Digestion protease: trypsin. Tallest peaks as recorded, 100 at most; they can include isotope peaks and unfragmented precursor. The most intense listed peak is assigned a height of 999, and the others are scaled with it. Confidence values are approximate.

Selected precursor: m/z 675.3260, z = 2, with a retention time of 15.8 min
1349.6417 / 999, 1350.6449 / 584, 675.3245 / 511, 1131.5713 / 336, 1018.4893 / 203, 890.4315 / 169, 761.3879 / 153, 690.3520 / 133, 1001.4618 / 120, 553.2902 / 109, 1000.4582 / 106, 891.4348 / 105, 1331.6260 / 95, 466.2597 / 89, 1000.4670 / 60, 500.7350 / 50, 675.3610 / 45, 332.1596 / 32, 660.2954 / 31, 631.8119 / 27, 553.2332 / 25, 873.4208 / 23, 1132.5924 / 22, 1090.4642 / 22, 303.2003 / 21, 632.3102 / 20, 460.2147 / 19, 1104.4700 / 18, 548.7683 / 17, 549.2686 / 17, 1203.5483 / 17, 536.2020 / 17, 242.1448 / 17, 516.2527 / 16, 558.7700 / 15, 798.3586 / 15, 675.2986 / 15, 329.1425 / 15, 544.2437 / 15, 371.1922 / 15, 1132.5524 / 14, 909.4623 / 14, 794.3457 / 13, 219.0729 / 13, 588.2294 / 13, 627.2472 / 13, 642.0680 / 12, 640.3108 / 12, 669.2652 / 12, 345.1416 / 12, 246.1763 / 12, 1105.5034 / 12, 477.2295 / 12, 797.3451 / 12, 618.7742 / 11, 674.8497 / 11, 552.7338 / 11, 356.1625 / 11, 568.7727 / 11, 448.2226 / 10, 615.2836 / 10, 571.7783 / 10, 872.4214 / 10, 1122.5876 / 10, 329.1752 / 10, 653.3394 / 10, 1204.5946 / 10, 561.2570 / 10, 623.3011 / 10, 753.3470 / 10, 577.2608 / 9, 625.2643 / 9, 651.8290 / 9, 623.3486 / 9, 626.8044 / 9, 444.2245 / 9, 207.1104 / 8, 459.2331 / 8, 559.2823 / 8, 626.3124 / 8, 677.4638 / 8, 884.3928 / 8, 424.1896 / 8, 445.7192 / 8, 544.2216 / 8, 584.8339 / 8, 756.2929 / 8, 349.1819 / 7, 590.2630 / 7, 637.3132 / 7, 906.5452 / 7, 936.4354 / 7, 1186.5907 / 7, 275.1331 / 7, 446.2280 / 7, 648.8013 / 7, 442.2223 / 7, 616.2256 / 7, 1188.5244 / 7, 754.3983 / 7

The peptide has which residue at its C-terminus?
Lysine, K.

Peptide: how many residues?
It has 12 residues.

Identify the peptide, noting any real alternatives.
SMIQEAHSYGVK
Est. probability: 99%

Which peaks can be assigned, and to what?
246.1763 y2 +VK, 303.2003 y3 +G, 466.2597 y4 +Y, 553.2902 y5 +S, 690.3520 y6 +H, 761.3879 y7 +A, 890.4315 y8 +E, 445.7192 y8(2+), 1018.4893 y9 +Q, 1131.5713 y10 +I, 631.8119 y11(2+) +M, 332.1596 b3 +SMI, 460.2147 b4 +Q, 660.2954 b6 +EA, 797.3451 b7 +H, 884.3928 b8 +S, 1104.4700 b10 +YG, 552.7338 b10(2+), 1203.5483 b11 +V, 872.4214 y8-18, 1000.4670 y9-18, 1001.4618 y9-17, 500.7350 y9-18(2+), 623.3011 y11-17(2+), 544.2216 b10-17(2+), 675.3245 prec(2+), 1349.6417 prec, 329.1425 int(QEA), 371.1922 int(IQE), 632.3102 y11(2+) M+1, 891.4348 y8 M+1, 1350.6449 prec M+1

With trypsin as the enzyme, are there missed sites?
No, none.